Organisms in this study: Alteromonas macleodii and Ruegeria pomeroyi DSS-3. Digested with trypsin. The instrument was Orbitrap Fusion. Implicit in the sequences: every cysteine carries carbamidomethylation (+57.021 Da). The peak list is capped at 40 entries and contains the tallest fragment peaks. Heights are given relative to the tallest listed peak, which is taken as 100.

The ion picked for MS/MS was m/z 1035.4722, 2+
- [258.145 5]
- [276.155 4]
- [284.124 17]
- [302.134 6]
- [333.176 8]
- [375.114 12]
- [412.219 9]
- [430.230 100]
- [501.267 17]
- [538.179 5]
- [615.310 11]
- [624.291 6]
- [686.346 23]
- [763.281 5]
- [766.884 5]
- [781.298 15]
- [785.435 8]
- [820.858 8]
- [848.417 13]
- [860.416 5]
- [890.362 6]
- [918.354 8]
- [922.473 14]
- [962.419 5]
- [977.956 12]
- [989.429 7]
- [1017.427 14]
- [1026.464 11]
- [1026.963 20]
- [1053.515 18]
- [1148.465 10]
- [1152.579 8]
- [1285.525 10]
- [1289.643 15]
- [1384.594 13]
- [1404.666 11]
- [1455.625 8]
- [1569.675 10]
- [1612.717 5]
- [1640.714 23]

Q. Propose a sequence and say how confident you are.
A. DSGDYKDHVMHVANAPGEK (confidence 99%)

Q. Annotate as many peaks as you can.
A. 430.23: y4, 686.35: y7, 1640.71: b15, 1026.96: p-NH3(2+), 1053.52: y10, 501.27: y5, 284.12: int(PGE), 1289.64: y12, 781.30: b7, 1017.43: b9, 922.47: y9, 848.42: y15(2+), 1384.59: b12, 375.11: b4, 977.96: y18(2+), 615.31: y6, 1404.67: y13, 1026.46: p-H2O(2+), 1148.47: b10, 1285.53: b11, 1569.68: b14, 412.22: y4-H2O, 1455.63: b13, 333.18: y3, 918.35: b8, 1152.58: y11, 820.86: b15(2+), 989.43: a9, 890.36: a8, 538.18: b5, 962.42: b18(2+), 1612.72: a15, 258.15: y2-H2O, 763.28: b7-H2O, 766.88: y14(2+), 276.16: y2

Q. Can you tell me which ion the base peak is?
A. Identity of m/z 430.230: y4 - the last 4 residues (PGEK), charge 1+.

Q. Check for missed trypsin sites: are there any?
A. missed=1; after K6.

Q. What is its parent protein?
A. Branched-chain amino acid ABC transporter, periplasmic substrate-binding protein (SPO1939, Q5LS31, Ruegeria pomeroyi), residues 324 to 342.